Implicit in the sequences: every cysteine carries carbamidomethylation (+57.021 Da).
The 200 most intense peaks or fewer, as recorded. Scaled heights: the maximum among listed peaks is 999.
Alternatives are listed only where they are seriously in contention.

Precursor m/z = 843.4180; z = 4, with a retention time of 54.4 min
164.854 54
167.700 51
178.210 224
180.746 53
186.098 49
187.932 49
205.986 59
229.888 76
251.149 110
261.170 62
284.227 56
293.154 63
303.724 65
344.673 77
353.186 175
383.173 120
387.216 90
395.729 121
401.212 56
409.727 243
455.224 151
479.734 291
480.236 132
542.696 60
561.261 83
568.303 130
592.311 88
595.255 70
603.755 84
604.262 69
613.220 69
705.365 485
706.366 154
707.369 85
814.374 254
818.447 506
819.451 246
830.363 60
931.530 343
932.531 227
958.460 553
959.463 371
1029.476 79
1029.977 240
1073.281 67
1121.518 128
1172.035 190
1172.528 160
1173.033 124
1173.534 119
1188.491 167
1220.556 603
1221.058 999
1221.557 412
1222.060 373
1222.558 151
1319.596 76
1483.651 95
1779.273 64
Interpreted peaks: 592.311: y5; 958.460: y9; 479.734: y9^2; 1121.518: y10; 561.261: y10^2; 1029.476: y18^2; 1172.035: y21^2; 1220.556: y22^2; 251.149: b2; 705.365: b6; 353.186: b6^2; 818.447: b7; 409.727: b7^2; 931.530: b8; 344.673: b6-NH3^2; 401.212: b7-NH3^2; 383.173: internal PPGM; 455.224: internal PTQQ; 568.303: internal PTQQI; 480.236: y9^2 isotope; 706.366: b6 isotope; 707.369: b6 2nd isotope; 819.451: b7 isotope; 932.531: b8 isotope; 959.463: y9 isotope; 1172.528: y21^2 isotope; 1173.033: y21^2 2nd isotope; 1173.534: y21^2 3rd isotope; 1221.058: y22^2 isotope; 1221.557: y22^2 2nd isotope; 1222.060: y22^2 3rd isotope
Likeliest peptide: LHPTQQILPPGMPGYEEFTLYPGPDMDKAK, probability 90%
Mods: none
Chemical formula: C154H232N36O45S2
Precursor error: +0.5 ppm
Backbone bonds with an ion: 9 of 29
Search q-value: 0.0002
From protein: Extracellular solute-binding protein, family protein 5, putative (MSMEG_0643, A0QQ65)
Location: 346-375
Observed mass: 3369.643 Da

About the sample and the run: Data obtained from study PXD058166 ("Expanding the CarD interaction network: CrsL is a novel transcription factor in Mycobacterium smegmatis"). The sample under study is from Mycolicibacterium smegmatis. The sample: material: cells; genotype: CarD-FLAG; treatment: anhydrotetracycline induction; dose: 1 ng/mL anhydrotetracycline; time: stationary phase (24 h); medium: Middlebrook 7H9 with 0.2% glycerol and 0.05% Tween 80; extract: anti-FLAG immunoprecipitation eluate. Cleavage enzyme: trypsin. Fragmentation: HCD; instrument: Orbitrap Fusion Lumos.